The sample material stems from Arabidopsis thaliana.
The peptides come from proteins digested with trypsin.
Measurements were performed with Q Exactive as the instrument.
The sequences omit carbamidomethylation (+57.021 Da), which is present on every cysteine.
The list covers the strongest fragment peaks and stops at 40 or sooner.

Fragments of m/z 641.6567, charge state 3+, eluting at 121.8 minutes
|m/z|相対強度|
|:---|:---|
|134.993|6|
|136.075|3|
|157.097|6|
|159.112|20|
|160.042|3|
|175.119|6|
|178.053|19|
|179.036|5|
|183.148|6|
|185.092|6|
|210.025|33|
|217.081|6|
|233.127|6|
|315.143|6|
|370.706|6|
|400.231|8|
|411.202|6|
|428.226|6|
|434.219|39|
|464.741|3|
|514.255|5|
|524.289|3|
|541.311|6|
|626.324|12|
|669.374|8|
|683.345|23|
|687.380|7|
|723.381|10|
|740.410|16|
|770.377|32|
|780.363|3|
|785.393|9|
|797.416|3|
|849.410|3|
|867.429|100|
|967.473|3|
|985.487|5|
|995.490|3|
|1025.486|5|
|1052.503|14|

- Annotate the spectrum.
  y1 +R at 175.119; y4 +AGP at 400.231; y6 +PE at 626.324; y7 +G at 683.345; y8 +S at 770.377; y9 +P at 867.429; y9^2 at 434.219; y11 +GA at 995.490; y12 +G at 1052.503; b2 +QW at 315.143; b3 +L at 428.226; b4 +I at 541.311; b5 +Q at 669.374; b6 +A at 740.410; b9 +MGG at 985.487; y9-18 at 849.410; b3-17 at 411.202; b4-17 at 524.289; b6-17 at 723.381; b9-18 at 967.473; internal PS-28 at 157.097; internal PS at 185.092

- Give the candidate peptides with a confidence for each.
  1. QWLIQAMGGAPSGPEAGPR (prob. 0.99)

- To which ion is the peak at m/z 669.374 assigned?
  m/z 669.374 is labelled b5, which refers to the first 5 residues (QWLIQ), charge 1+.

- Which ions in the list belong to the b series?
  b2, b3, b4, b5, b6 and b9.

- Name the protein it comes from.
  Sodium/calcium exchanger NCL (NCL, Q8L636), residues 370 to 388; the same sequence is also encoded elsewhere (other genes: 1).

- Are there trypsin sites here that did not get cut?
  No site was missed.